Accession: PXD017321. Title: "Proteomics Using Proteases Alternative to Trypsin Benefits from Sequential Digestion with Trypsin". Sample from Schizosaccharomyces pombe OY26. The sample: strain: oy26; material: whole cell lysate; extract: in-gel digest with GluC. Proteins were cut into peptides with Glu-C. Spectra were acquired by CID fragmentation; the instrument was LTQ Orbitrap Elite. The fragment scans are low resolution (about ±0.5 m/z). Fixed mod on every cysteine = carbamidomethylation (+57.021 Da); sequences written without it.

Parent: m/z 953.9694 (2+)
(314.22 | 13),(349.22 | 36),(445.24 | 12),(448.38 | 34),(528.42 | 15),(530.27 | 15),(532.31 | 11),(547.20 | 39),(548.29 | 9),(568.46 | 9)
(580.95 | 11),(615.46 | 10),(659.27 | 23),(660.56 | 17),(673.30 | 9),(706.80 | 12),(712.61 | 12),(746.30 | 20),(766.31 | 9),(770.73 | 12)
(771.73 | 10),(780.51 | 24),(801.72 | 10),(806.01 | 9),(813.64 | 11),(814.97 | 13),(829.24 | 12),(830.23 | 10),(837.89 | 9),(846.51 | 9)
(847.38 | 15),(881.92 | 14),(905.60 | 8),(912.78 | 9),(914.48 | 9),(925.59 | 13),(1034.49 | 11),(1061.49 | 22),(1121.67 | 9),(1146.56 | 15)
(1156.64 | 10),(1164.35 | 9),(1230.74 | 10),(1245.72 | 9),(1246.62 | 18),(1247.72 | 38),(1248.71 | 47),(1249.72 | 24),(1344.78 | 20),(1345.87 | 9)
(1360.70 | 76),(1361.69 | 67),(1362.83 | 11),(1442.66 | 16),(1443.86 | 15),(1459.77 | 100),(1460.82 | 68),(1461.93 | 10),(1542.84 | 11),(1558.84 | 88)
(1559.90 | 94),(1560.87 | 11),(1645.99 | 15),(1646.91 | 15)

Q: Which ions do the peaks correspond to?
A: 349.22 is y(3), 448.38 is y(4), 547.20 is y(5), 660.56 is y(6), 846.51 is y(7), 1248.71 is y(11), 528.42 is b(5), 659.27 is b(6), 746.30 is b(7), 1061.49 is b(10), 1247.72 is b(11), 1360.70 is b(12), 1459.77 is b(13), 1558.84 is b(14), 1645.99 is b(15), 530.27 is y(5)-NH3, 1442.66 is b(13)-NH3, 1230.74 is b(11)-NH3 or y(11)-H2O, 548.29 is y(5) isotope, 1249.72 is y(11) isotope, 1361.69 is b(12) isotope, 1443.86 is b(13)-NH3 isotope, 1460.82 is b(13) isotope, 1559.90 is b(14) isotope, 1646.91 is b(15) isotope

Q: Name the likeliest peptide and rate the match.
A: TIKNAMSSNNWIVVSNE (99%)

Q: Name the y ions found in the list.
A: y3, y4, y5, y6, y7 and y11.

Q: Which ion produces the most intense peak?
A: Assignment for m/z 1459.77: b(13), i.e. the first 13 residues (TIKNAMSSNNWIV), charge 1+.